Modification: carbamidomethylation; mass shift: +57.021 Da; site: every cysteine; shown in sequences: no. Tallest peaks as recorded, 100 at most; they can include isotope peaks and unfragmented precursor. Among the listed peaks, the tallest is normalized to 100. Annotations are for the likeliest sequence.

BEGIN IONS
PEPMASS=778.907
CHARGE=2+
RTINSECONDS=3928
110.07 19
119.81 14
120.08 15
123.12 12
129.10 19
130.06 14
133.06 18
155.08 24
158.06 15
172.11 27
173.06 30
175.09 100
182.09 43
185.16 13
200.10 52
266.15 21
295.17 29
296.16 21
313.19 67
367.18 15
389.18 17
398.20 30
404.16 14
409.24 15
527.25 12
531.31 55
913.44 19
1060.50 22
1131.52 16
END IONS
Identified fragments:
398.20 → y3
913.44 → y8
1060.50 → y9
1131.52 → y10
200.10 → b2
313.19 → b3
182.09 → b2-H2O
295.17 → b3-H2O
296.16 → b3-NH3
409.24 → b4-NH3
172.11 → a2
110.07 → immonium H
120.08 → immonium F
Possible sequences:
1. QAIIAFANQTTHIE (0.90)
Modified residues: none; Monoisotopic mass: 1555.7995 Da; Explained intensity: 49%; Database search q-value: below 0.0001; Protein: Capsular polysaccharide biosynthesis protein (SP_0103, A0A0H2UMZ0); Position in protein: 603-616; Taxon: Streptococcus pneumoniae; Measured neutral mass: 1555.799 Da; Residues whose order the peaks leave open: Q1-A2, A7-T11, H12-E14

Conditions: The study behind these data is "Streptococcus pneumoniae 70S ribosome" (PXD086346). Organism(s): Streptococcus pneumoniae TIGR4. Sample conditions: strain: TIGR4; material: purified 70S ribosome; genotype: wild type; extract: in-gel trypsin digest, three gel slices. Digestion of the proteins employed trypsin. The instrument in this experiment was Q Exactive HF.